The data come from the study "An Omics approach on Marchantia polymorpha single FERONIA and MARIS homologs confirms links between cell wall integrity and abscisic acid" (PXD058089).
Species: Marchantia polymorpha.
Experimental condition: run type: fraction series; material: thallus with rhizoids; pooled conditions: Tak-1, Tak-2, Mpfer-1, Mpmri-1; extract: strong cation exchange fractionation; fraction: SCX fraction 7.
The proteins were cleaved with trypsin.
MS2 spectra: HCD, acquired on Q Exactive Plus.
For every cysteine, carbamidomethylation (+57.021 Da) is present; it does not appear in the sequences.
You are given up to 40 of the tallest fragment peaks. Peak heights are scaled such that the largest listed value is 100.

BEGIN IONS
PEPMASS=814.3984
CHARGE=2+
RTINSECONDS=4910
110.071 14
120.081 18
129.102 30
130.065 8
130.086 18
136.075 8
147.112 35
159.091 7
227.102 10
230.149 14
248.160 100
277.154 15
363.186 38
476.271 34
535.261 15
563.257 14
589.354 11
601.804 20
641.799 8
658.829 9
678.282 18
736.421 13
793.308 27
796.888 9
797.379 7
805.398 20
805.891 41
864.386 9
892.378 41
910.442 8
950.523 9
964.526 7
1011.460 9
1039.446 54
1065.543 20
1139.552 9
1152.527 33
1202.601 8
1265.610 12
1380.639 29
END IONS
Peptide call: (pyro)-QSLNHDDVFILDTK (prob. 0.99)
Modifications: cyclisation to pyroglutamate on the N-terminus | Molecular formula: C72H110N18O25 | Mass error: -4.1 ppm | Explained intensity: 87% | Residues whose order the peaks leave open: Q1-L3
Interpreted peaks: 110.071 imm. H; 120.081 imm. F; 129.102 y1-H2O; 130.086 y1-NH3; 147.112 y1; 230.149 y2-H2O; 248.160 y2; 363.186 y3; 476.271 y4; 535.261 a5; 563.257 b5; 589.354 y5; 601.804 y10^2; 658.829 y11^2; 678.282 b6; 736.421 y6; 793.308 b7; 805.398 p-H2O^2; 805.891 p-NH3^2; 864.386 a8; 892.378 b8; 950.523 y8; 1039.446 b9; 1065.543 y9; 1152.527 b10; 1202.601 y10; 1265.610 b11; 1380.639 b12